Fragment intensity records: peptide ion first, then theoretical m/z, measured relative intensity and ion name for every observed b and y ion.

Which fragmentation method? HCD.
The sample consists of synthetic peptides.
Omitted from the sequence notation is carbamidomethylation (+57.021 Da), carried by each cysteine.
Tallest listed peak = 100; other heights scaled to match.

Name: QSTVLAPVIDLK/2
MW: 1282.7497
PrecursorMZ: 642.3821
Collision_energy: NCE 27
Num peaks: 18
147.113 7 y1
216.098 24 b2
260.197 19 y2
317.146 9 b3
342.718 5 y6++
375.224 11 y3
416.214 8 b4
488.308 8 y4
529.298 3 b5
587.376 2 y5
600.335 3 b6
684.429 99 y6
755.466 95 y7
868.550 100 y8
967.619 24 y9
1024.567 1 b10
1068.666 34 y10
1155.698 9 y11

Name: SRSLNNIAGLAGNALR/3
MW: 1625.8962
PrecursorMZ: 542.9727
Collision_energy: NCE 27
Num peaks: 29
175.119 6 y1
279.653 2 b5++
288.203 4 y2
301.174 4 y6++
336.675 24 b6++
357.716 6 y7++
359.240 3 y3
386.227 2 y8++
393.217 27 b7++
421.746 3 y9++
428.735 9 b8++
444.257 2 b4
457.246 15 b9++
473.283 9 y4
513.788 9 b10++
530.305 98 y5
535.309 2 y11++
549.307 3 b11++
558.299 9 b5
601.342 96 y6
670.357 3 b14++
672.342 100 b6
714.426 12 y7
771.447 96 y8
785.426 25 b7
842.484 94 y9
856.464 17 b8
913.485 51 b9
1026.569 6 b10

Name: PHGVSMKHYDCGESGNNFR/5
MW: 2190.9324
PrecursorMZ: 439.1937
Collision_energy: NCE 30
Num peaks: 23
175.119 97 y1
218.619 3 y3++
235.119 98 b2
239.624 3 b5++
292.140 16 b3
322.187 100 y2
384.847 13 b10+++
391.209 18 b4
436.230 95 y3
437.721 4 b8++
438.190 4 b11+++
457.197 15 b12+++
478.241 15 b5
500.212 14 b13+++
519.253 13 b9++
550.273 30 y4
576.766 23 b10++
607.295 8 y5
609.281 8 b6
656.782 7 b11++
685.292 23 b12++
749.814 13 b13++
1152.526 3 b10

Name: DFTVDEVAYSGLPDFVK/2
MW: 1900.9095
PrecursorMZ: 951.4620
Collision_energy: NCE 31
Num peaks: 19
147.113 12 y1
246.181 7 y2
263.103 26 b2
364.150 31 b3
393.250 16 y3
463.219 7 b4
508.277 2 y4
578.246 6 b5
605.329 100 y5
707.288 10 b6
718.413 7 y6
775.435 24 y7
806.357 3 b7
862.467 35 y8
1025.530 38 y9
1096.567 45 y10
1195.636 13 y11
1324.678 3 y12
1439.705 17 y13

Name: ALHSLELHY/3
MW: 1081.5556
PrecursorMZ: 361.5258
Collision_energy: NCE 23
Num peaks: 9
182.081 21 y1
319.140 20 y2
326.177 10 b6++
432.224 37 y3
449.725 43 y7++
506.267 100 y8++
522.303 11 b5
561.267 45 y4
761.383 32 y6

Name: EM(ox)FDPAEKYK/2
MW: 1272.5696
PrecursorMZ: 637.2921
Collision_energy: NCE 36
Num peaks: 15
147.113 11 y1
277.085 16 b2
310.176 20 y2
368.205 16 y6++
425.719 2 y7++
438.271 18 y3
499.253 1 y8++
567.314 11 y4
572.771 1 y9++
638.351 11 y5
707.271 1 b6
735.404 100 y6
836.313 1 b7
850.430 13 y7
997.499 14 y8

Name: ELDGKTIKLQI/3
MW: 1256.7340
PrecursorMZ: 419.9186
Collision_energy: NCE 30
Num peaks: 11
132.102 64 y1
243.134 31 b2
260.160 10 y2
443.256 9 b8++
450.797 20 y8++
499.798 100 b9++
501.340 28 y4
508.311 46 y9++
564.853 7 y10++
614.424 16 y5
715.471 27 y6

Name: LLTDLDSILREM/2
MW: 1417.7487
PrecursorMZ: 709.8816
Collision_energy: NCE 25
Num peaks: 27
150.058 11 y1
227.175 36 b2
279.101 13 y2
328.223 39 b3
435.202 64 y3
443.250 58 b4
488.760 4 y8++
546.274 2 y9++
548.286 68 y4
556.334 23 b5
570.835 15 b10++
596.798 15 y10++
635.356 19 b11++
653.340 6 y11++
661.370 22 y5
671.361 14 b6
748.402 59 y6
758.393 9 b7
863.429 100 y7
871.477 8 b8
976.513 48 y8
984.561 4 b9
1091.540 87 y9
1140.662 15 b10
1192.588 36 y10
1269.705 4 b11
1305.672 1 y11

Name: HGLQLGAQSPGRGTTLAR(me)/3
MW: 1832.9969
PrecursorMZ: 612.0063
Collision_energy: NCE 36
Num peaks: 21
189.135 20 y1
195.088 46 b2
308.172 13 b3
436.230 12 b4
471.778 5 y9++
515.294 4 y10++
549.314 5 b5
579.323 3 y11++
606.336 13 b6
614.841 5 y12++
632.373 6 y6
643.352 41 y13++
677.373 3 b7
699.894 32 y14++
731.381 2 b15++
763.924 44 y15++
787.924 2 b16++
805.432 2 b8
820.466 44 y16++
823.442 2 b17++
848.976 100 y17++